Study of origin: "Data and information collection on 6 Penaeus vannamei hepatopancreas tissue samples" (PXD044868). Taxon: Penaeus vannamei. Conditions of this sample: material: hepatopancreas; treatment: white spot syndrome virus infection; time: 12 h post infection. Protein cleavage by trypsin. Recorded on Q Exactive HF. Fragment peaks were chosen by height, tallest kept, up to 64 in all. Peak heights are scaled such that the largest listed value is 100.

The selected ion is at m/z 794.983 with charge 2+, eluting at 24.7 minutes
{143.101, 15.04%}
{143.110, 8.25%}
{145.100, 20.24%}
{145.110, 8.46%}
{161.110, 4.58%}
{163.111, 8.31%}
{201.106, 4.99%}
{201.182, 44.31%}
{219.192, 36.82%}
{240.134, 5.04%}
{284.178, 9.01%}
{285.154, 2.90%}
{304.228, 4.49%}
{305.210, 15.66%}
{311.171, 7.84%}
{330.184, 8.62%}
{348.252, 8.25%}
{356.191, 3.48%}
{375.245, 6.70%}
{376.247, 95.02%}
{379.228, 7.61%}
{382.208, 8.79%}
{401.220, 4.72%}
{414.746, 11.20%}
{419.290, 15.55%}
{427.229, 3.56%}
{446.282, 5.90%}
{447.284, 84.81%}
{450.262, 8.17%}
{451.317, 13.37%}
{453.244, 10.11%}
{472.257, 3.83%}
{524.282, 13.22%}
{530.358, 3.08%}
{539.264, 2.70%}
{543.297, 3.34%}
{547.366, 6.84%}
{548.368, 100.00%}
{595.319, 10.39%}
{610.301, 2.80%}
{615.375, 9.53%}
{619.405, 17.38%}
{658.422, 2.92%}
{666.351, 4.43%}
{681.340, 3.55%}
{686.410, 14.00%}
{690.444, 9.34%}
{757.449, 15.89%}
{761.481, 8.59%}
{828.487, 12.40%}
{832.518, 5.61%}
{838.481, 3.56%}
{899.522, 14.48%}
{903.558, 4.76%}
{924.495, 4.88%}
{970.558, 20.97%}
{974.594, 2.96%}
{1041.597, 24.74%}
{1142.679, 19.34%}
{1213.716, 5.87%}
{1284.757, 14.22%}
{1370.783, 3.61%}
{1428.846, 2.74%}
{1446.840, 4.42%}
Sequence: [iTRAQ8plex]-AAPAAAAAAAPK[iTRAQ8plex]
Confidence in the match: very high
Mods: an iTRAQ 8-plex tag on the N-terminus and an iTRAQ 8-plex tag on K12; Matched intensity: 64%; Cleavages seen: 10 of 11; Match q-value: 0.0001; Protein's organism: Penaeus vannamei; Cleavage: one end was not made by the enzyme; Order not fixed by the main ion series: P3-A4
Matched peaks: 451.32 (y(1) +K[iTRAQ8plex]) | 548.37 (y(2) +P) | 619.41 (y(3) +A) | 690.44 (y(4) +A) | 761.48 (y(5) +A) | 832.52 (y(6) +A) | 903.56 (y(7) +A) | 974.59 (y(8) +A) | 1142.68 (y(10) +PA) | 1213.72 (y(11) +A) | 376.25 (b(1) +[iTRAQ8plex]-A) | 447.28 (b(2) +A) | 615.38 (b(4) +PA) | 686.41 (b(5) +A) | 757.45 (b(6) +A) | 828.49 (b(7) +A) | 899.52 (b(8) +A) | 970.56 (b(9) +A) | 1041.60 (b(10) +A) | 530.36 (y(2)-H2O) | 348.25 (a(1)) | 419.29 (a(2)) | 240.13 (APA internal) | 285.15 (AAAA internal) | 311.17 (APAA internal) | 382.21 (PAAAA internal) | 453.24 (PAAAAA internal) | 305.21 (cleaved tag)